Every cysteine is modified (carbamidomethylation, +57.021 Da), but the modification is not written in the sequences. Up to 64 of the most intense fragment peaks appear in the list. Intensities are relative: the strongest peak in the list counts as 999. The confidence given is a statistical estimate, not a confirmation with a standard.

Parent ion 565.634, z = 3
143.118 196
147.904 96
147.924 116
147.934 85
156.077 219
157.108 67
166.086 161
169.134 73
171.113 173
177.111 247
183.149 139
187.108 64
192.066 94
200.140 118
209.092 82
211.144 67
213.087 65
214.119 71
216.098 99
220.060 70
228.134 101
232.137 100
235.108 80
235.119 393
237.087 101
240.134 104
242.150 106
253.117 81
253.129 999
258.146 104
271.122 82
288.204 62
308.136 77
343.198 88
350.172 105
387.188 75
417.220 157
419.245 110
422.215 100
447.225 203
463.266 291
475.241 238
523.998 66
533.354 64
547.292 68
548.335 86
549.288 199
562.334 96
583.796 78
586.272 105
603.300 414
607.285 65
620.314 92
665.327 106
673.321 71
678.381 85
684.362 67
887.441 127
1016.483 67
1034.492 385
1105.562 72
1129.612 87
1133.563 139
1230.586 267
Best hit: GIGGHPTPSTEVVPLPH [very strong, 99%]
Mods: none; Formula: C76H119N21O23; Calculated mass: 1693.8788 Da; Share of listed intensity explained: 42%; Cleavages seen: 9 of 16; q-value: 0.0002; From protein: Protein dif-1 (dif-1, Q27257); Residues: 294-310; Protein's organism: Caenorhabditis elegans; Measured neutral mass: 1693.880 Da; Stretches of unproven order: G1-I2, G4-H5, P6-T7, P8-E11, P14-L15
What each peak is:
y_1: 156.077
y_2: 253.129
y_4: 463.266
y_4++: 232.137
y_5: 562.334
b_2: 171.113
b_3: 228.134
b_5: 422.215
b_7: 620.314
b_11: 1034.492
b_12: 1133.563
y_2-H2O: 235.119
b_10-H2O: 887.441
b_11-H2O: 1016.483
a_2: 143.118
a_3: 200.140
a_12: 1105.562
internal TPST: 387.188

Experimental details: Source species: Caenorhabditis elegans. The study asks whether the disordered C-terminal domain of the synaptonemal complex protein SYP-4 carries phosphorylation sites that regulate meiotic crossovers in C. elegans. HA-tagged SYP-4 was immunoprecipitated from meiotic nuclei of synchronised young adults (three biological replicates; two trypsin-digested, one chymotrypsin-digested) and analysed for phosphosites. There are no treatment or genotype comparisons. Meiotic nuclei isolated from young adults; anti-HA immunoprecipitation of SYP-4::HA, SDS-PAGE, in-gel trypsin or chymotrypsin digestion; nanoLC C18 (HSS T3) coupled to Orbitrap Fusion Lumos, positive mode, data-dependent MS/MS; Mascot search with phospho (STY). Experimental condition: strain: syp-4::ha(ie29); gfp::cosa-1(meIs8); genotype: HA-tagged SYP-4, GFP-tagged COSA-1; material: meiotic nuclei from germline; time: young adult (48 hours after L1); medium: peptone-enriched nematode growth medium with E. coli OP50; treatment: bait: anti-HA antibody (SYP-4::HA); extract: anti-HA immunoprecipitation, in-gel digestion. The protein sample was treated with chymotrypsin for digestion.